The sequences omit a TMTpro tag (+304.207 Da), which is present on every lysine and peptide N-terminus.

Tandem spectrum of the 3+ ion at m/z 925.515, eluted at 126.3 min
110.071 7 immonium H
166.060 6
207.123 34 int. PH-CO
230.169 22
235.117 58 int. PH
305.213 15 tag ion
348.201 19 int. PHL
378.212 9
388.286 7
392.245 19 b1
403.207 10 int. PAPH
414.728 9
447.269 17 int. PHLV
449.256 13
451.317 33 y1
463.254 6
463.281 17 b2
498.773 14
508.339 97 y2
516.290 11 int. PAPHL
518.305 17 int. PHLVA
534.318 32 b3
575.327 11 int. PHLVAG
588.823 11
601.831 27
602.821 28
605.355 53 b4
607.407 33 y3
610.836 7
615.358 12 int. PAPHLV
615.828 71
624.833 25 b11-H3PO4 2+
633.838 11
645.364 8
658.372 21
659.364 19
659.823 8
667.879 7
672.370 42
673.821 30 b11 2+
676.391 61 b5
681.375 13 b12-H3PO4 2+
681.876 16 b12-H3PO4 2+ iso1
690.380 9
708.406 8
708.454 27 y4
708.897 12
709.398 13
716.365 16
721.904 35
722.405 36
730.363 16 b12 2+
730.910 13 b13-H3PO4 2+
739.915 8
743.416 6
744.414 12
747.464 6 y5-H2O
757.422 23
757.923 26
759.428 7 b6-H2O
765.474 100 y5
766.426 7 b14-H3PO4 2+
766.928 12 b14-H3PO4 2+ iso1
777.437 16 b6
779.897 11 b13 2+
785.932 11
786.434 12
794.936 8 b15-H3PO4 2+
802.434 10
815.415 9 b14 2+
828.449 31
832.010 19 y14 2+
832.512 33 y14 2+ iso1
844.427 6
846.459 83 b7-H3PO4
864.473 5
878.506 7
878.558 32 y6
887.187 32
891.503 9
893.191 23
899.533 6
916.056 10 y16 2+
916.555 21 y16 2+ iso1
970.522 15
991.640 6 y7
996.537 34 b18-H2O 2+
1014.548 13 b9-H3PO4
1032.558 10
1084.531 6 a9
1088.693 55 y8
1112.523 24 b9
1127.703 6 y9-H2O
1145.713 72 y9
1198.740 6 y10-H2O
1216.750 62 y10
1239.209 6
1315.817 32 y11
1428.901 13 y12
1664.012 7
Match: SAAAATS[Phospho]PAPHLVAGPLLGTVGK (confident)
Mods: phosphorylation on S7
Molecular formula: C109[13C]14H207N28[15N]4O37P
Calculated monoisotopic mass: 2773.5389 Da
Cleavages seen: 20 of 22
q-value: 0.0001
Order not fixed by the main ion series: P8-A9, P10-H11

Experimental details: Sample conditions: fraction: 7. The proteins underwent trypsin digestion. Fragmentation = HCD.